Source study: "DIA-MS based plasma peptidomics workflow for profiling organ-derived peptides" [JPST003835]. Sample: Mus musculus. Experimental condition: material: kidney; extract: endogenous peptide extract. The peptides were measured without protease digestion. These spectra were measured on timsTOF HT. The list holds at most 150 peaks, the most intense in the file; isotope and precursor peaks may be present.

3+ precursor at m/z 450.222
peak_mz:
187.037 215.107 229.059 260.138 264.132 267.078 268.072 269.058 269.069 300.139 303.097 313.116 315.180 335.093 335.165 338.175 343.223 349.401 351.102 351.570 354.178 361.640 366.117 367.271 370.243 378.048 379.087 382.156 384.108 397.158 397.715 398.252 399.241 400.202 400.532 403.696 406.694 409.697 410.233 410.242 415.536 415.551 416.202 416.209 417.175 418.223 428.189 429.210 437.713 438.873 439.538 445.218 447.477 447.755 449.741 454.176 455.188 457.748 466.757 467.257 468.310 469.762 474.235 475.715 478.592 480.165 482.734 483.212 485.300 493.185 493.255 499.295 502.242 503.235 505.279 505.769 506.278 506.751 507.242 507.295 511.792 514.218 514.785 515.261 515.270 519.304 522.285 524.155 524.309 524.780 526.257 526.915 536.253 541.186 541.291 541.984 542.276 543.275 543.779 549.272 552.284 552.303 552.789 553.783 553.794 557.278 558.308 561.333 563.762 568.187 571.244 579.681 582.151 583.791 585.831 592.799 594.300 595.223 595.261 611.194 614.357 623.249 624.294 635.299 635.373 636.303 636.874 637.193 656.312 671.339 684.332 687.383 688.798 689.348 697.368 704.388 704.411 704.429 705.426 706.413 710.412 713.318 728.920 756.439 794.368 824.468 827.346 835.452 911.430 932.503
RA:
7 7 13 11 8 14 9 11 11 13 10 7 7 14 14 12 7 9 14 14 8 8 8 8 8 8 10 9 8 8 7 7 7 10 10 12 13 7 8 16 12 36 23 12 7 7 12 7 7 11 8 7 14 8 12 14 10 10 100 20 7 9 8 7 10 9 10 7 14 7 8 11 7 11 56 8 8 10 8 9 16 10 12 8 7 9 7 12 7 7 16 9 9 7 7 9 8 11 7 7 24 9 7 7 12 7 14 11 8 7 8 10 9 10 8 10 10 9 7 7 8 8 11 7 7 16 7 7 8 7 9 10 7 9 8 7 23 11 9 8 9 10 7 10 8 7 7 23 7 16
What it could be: {"NMGNPMAKNLMK": "99%"}
Modified residues: none
Chemical formula: C55H97N17O16S3
Matched intensity: 20%
Cleavages seen: 6 of 11
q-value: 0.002
Organism: Mus musculus
Order not fixed by the main ion series: N1-M2, G3-N4, A7-K8, N9-L10, M11-K12
Peak annotations: 466.757 [y_8++]; 505.279 [y_4]; 552.284 [y_10++]; 835.452 [y_7]; 704.411 [y_6]; 467.257 [y_8++ M+1]; 932.503 [y_8]; 300.139 [internal-PMA]; 687.383 [y_6-NH3]; 536.253 [b_10++]; 506.278 [y_4 M+1]; 515.261 [y_9-NH3++]; 542.276 [internal-PMAKN]; 552.789 [y_10++ M+1]; 827.346 [b_8-NH3]